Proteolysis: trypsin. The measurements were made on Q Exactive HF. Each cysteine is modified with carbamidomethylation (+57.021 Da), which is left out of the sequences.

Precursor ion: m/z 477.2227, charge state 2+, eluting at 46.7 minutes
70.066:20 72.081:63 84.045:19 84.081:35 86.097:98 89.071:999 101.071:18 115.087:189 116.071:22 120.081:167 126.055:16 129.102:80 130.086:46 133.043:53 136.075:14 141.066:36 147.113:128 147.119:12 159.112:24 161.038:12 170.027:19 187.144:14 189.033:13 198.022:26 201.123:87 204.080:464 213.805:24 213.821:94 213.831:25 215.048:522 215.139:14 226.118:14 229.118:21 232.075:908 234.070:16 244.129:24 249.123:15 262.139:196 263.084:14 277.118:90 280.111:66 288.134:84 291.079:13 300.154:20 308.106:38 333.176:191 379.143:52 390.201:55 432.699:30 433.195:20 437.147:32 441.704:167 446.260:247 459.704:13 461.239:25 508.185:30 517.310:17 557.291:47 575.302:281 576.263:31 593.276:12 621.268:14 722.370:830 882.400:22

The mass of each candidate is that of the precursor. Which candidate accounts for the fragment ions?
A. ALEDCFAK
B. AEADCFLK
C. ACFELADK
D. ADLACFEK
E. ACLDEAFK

Choice C, ACFELADK.

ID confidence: 99%
Fragment matches: 84.045 [immonium E-H2O], 84.081 [immonium K-NH3], 86.097 [immonium L/I], 120.081 [immonium F], 129.102 [y1-H2O+], 130.086 [y1-NH3+], 133.043 [immonium C(cam)], 147.113 [y1+], 204.080 [a2+], 232.075 [b2+], 244.129 [y2-H2O+], 249.123 [int FE-CO], 262.139 [y2+], 277.118 [int FE], 280.111 [int CF-CO], 300.154 [int LAD], 308.106 [int CF], 333.176 [y3+], 379.143 [b3+], 390.201 [int FEL], 432.699 [y7-H2O++], 433.195 [y7-NH3++], 437.147 [int CFE], 441.704 [y7++], 446.260 [y4+], 461.239 [int FELA], 508.185 [b4+], 557.291 [y5-H2O+], 575.302 [y5+], 593.276 [a5+], 621.268 [b5+], 722.370 [y6+], 882.400 [y7+]